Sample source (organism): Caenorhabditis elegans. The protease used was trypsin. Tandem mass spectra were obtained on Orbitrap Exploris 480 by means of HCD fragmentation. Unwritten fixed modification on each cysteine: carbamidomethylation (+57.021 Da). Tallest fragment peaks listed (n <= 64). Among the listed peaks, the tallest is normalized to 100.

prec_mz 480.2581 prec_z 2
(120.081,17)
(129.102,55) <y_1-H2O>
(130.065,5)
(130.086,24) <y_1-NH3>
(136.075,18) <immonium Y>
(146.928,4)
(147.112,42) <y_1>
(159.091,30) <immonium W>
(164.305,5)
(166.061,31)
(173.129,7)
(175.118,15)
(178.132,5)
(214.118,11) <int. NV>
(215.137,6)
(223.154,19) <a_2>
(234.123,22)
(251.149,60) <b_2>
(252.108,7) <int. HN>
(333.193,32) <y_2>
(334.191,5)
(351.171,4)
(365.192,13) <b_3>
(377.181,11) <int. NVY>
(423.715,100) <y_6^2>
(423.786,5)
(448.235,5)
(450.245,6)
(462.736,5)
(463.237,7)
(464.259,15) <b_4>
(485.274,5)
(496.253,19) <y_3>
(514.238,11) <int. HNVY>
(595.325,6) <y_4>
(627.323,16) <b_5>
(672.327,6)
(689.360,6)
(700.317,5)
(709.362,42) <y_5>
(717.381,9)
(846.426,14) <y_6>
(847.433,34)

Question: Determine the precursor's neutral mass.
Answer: 958.502 Da, from (m/z − 1.00728) × 2.

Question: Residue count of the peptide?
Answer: 7 residues.

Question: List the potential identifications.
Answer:
1. LHNVYWK	0.99

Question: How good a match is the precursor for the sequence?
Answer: m/z (calc) = 480.2585; error = -0.9 ppm.

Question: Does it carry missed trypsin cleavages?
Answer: None were missed.